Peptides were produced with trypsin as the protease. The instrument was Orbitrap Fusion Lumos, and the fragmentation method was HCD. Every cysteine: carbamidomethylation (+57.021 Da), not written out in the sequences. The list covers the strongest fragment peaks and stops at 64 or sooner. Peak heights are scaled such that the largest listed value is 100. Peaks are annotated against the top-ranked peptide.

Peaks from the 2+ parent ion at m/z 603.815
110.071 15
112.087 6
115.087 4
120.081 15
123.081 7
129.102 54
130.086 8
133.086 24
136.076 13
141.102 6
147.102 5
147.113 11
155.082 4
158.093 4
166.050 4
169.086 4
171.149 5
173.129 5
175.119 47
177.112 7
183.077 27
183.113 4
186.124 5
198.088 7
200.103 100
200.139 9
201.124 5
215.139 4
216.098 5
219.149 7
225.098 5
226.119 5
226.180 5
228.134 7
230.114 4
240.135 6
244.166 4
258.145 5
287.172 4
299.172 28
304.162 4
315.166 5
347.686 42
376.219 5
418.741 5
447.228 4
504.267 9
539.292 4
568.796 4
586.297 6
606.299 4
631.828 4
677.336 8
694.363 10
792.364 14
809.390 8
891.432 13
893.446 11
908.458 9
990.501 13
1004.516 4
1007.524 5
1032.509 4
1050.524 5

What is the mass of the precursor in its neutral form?
1205.615 Da [(m/z − 1.00728) × 2].

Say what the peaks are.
{"y1": 175.119, "y2": 304.162, "y5": 694.363, "y5++": 347.686, "y6": 809.390, "y7": 908.458, "y8": 1007.524, "y8++": 504.267, "b2": 200.103, "b3": 299.172, "b9": 1032.509, "y1-NH3": 158.093, "y4-NH3": 606.299, "y5-NH3": 677.336, "y6-NH3": 792.364, "y7-NH3": 891.432, "y8-NH3": 990.501, "b2-NH3": 183.077, "a9": 1004.516, "QV-CO internal": 200.139, "QV internal": 228.134, "Imm-R-NH3": 112.087, "Imm-Y": 136.076}

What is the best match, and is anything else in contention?
AQVVDAYRER [very high, 99%]

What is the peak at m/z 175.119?
You are looking at y1 at m/z 175.119, which corresponds to the last residue (R), charge 1+.

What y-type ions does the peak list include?
y1, y2, y5, y6, y7 and y8.

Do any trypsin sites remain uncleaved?
1 missed: after R8.

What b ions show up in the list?
b2, b3 and b9.